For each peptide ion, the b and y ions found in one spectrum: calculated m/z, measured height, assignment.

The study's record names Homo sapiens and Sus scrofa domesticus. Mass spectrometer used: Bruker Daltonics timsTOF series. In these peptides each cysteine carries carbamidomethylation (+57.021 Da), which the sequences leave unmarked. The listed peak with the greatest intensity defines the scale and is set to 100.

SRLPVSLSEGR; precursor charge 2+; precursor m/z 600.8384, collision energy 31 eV
357.224	81	b3
448.215	55	y4
561.299	65	y5
648.331	53	y6
747.400	86	y7
844.452	100	y8
957.536	36	y9
969.536	25	b9

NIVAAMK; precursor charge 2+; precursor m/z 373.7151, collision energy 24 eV
278.153	28	y2
349.190	24	y3
420.228	78	y4
519.296	100	y5
632.380	23	y6

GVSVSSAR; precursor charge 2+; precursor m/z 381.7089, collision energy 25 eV
244.129	10	b3
333.188	24	y3
420.220	43	y4
519.289	23	y5
588.299	18	b7
606.321	100	y6

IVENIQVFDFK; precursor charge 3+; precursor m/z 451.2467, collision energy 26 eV
294.181	78	y2
409.208	52	y3
456.245	29	b4
556.277	53	y4
569.329	30	b5
655.345	100	y5
783.404	41	y6

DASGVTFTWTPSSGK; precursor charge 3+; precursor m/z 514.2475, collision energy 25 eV
378.198	35	y4
475.251	69	y5
531.241	44	b6
576.299	100	y6
605.809	53	y11++
678.309	28	b7
762.378	54	y7
779.357	35	b8
863.426	44	y8
965.436	33	b9
1111.542	42	y10
1210.610	8	y11

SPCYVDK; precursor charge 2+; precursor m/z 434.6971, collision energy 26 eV
262.140	100	y2
345.123	45	b3
361.208	88	y3
508.186	60	b4
524.271	82	y4
684.302	86	y5
722.281	65	b6
781.355	87	y6

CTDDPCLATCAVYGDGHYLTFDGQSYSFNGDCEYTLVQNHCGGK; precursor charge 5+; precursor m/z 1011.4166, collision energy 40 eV
377.113	38	b3
492.139	58	b4
557.277	48	y10++
558.245	18	y5
589.192	40	b5
672.288	28	y6
703.330	31	y12++
749.223	48	b6
783.345	35	y13++
800.347	55	y7
862.307	34	b7
869.370	100	y15++
933.344	29	b8
999.925	27	y17++
1028.895	54	b18++
1034.392	7	b9
1043.441	53	y18++
1113.547	35	y10
1124.973	48	y19++
1135.961	29	b20++
1168.489	62	y20++
1209.495	63	b21++
1232.518	50	y21++
1265.459	18	b11
1295.520	20	b23++
1359.549	53	b24++

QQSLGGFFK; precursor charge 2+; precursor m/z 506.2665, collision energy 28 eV
257.124	34	b2
294.181	46	y2
441.250	42	y3
498.271	35	y4
514.262	35	b5
555.293	100	y5
668.377	71	y6
755.409	31	y7
865.420	25	b8
883.467	27	y8

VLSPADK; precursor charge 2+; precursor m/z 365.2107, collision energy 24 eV
213.160	26	b2
262.140	43	y2
300.192	14	b3
333.177	10	y3
430.230	100	y4
517.262	78	y5
630.346	65	y6

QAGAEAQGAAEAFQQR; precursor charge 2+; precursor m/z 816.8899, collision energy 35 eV
257.124	88	b3
528.241	90	b6
578.305	33	y4
649.342	58	y5
656.300	62	b7
713.321	78	b8
778.384	70	y6
784.358	13	b9
849.421	74	y7
855.396	70	b10
920.458	67	y8
977.480	100	y9
984.438	49	b11
1055.475	16	b12
1105.538	64	y10
1202.544	54	b13
1305.618	32	y12

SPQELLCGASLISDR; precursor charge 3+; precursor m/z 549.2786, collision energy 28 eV
313.151	26	b3
377.178	22	y3
442.193	33	b4
489.737	38	y9++
490.262	100	y4
555.277	34	b5
603.346	32	y5
668.361	38	b6
690.378	26	y6
761.415	27	y7
818.437	33	y8
828.392	17	b7
885.413	29	b8
956.451	10	b9
978.467	18	y9
1043.483	18	b10

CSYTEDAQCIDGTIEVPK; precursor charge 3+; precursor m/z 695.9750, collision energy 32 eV
244.166	99	y2
343.234	30	y3
411.133	51	b3
512.181	46	b4
566.289	90	y10++
585.361	64	y5
630.319	80	y11++
641.224	30	b5
665.837	94	y12++
686.408	41	y6
743.430	43	y7
756.250	56	b6
787.872	100	y14++
827.288	70	b7
858.457	70	y8
971.541	71	y9
1131.571	39	y10